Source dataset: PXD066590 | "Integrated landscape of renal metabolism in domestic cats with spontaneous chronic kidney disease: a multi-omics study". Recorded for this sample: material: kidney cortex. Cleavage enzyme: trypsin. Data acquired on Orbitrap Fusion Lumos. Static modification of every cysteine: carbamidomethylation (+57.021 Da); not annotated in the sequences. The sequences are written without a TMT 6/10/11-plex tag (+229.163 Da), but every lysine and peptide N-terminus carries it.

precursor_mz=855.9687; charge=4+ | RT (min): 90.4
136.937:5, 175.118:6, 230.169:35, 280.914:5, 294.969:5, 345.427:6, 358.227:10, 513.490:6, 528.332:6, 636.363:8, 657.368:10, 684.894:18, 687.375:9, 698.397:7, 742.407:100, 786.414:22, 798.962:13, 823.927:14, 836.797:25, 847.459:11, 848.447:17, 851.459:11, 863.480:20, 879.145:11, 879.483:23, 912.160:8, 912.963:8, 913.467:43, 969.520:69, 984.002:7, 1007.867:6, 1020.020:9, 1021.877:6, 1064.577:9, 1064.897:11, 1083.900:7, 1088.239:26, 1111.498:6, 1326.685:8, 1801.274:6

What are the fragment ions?
y1	175.118
y7	687.375
y9	913.467
y14 2+	798.962
y15 2+	863.480
y17 2+	969.520
y21 3+	879.145
y25 3+	1021.877
b1	358.227
b3	528.332
b4	657.368
b5	786.414
b8 2+	684.894
b9 2+	742.407
b11 2+	848.447
b12 2+	912.963
b14 2+	984.002
b17 3+	836.797
b19 3+	912.160
p-H2O 4+	851.459
int. PQKD	698.397
cleaved tag	230.169
y21 3+ M+1	879.483

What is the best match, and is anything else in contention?
#1 QGLEEPQKDPDEAAALKPELSSPAGR [99%]

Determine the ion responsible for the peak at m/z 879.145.
The identity of the m/z 879.145 peak is y21 3+: the last 21 residues (PQKDPDEAAALKPELSSPAGR), charge 3+.